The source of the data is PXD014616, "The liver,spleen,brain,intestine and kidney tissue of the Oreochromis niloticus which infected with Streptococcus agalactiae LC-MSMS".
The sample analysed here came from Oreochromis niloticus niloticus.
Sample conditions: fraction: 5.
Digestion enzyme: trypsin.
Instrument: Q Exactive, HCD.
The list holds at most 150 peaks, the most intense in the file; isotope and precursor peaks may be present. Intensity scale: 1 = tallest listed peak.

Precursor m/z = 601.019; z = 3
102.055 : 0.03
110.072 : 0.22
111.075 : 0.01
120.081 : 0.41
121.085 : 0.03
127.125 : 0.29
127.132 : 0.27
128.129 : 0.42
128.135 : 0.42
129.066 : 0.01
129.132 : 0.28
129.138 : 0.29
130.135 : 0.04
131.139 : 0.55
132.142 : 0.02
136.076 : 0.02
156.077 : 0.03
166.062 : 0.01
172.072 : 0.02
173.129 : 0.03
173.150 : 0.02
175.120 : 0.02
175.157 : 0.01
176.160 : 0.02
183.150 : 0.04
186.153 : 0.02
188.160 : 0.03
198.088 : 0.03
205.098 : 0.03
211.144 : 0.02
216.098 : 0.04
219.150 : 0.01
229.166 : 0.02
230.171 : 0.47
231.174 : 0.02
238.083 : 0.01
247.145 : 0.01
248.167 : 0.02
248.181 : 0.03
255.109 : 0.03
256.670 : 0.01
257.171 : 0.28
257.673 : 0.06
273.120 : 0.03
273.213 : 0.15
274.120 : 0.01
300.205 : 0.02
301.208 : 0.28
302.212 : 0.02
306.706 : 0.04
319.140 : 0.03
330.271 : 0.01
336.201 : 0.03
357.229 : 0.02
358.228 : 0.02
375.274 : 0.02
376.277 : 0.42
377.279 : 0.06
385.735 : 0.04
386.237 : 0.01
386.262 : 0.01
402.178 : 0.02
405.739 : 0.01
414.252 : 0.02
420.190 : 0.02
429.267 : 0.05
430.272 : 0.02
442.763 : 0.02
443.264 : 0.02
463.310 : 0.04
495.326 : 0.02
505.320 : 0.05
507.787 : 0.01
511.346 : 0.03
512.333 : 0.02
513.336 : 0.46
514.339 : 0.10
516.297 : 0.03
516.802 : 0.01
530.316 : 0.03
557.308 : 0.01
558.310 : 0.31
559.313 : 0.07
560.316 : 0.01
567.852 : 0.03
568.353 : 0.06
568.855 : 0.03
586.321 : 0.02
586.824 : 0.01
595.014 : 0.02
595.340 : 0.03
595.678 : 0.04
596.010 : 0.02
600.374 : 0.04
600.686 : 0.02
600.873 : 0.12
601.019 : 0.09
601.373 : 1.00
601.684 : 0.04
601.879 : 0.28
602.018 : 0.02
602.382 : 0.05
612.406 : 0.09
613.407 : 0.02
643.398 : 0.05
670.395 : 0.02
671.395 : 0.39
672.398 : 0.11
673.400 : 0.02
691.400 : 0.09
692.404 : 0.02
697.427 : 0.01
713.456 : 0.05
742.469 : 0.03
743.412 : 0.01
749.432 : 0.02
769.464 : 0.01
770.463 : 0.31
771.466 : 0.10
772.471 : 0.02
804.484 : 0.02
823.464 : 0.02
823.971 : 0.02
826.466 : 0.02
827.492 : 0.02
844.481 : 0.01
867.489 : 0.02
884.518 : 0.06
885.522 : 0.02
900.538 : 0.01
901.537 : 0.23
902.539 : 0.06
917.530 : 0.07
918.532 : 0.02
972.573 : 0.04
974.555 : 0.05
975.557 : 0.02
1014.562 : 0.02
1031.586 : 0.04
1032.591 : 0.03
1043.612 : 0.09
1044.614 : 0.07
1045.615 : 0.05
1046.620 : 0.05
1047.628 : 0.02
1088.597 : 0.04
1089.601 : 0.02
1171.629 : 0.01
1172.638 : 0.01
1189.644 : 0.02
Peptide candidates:
1. [TMT6plex]-AGAELVFGNTVHK[TMT6plex], secure, 99%
Modified residues: a TMT 6/10/11-plex tag on the N-terminus and a TMT 6/10/11-plex tag on K13
Matched intensity: 72%
Cleavages seen: 11 of 12
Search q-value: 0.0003
Neutral mass: 1800.035 Da
Fragment ions: 102.055 imm E, 110.072 imm H, 111.075 imm H isotope, 120.081 imm F, 121.085 imm F isotope, 127.125 reporter, 127.132 reporter, 128.129 reporter, 128.135 reporter, 129.066 internal-GA, 129.132 reporter, 129.138 reporter, 130.135 reporter, 131.139 reporter, 132.142 reporter isotope, 172.072 internal-GN, 198.088 internal-NT-H2O, 205.098 internal-FG, 216.098 internal-NT, 219.150 internal-VF-CO, 230.171 whole tag, 231.174 whole tag isotope, 247.145 internal-VF, 255.109 internal-GNT-H2O, 257.171 y2++, 257.673 y2++ isotope, 273.120 internal-GNT, 273.213 a1, 301.208 b1, 302.212 b1 isotope, 306.706 y3++, 319.140 internal-FGN, 357.229 y4++, 376.277 y1, 377.279 y1 isotope, 405.739 y5-NH3++, 414.252 y5++, 420.190 internal-FGNT, 429.267 b3, 430.272 b3 isotope, 442.763 y6++, 443.264 y6++ isotope, 495.326 y2-H2O, 507.787 y7-NH3++, 513.336 y2, 514.339 y2 isotope, 516.297 y7++, 516.802 y7++ isotope, 530.316 a4, 558.310 b4, 559.313 b4 isotope, 560.316 b4 2nd isotope, 595.014 precursor-H2O+++, 595.340 precursor-NH3+++, 595.678 precursor-NH3+++ isotope, 596.010 precursor-NH3+++ 2nd isotope, 601.019 precursor+++, 612.406 y3, 613.407 y3 isotope, 643.398 a5, 671.395 b5, 672.398 b5 isotope, 673.400 b5 2nd isotope, 713.456 y4, 742.469 a6, 770.463 b6, 771.466 b6 isotope, 772.471 b6 2nd isotope, 827.492 y5, 867.489 y6-NH3, 884.518 y6, 885.522 y6 isotope, 917.530 b7, 918.532 b7 isotope, 974.555 b8, 975.557 b8 isotope, 1014.562 y7-NH3, 1031.586 y7, 1032.591 y7 isotope, 1088.597 b9, 1089.601 b9 isotope, 1171.629 b10-H2O, 1172.638 b10-H2O isotope, 1189.644 b10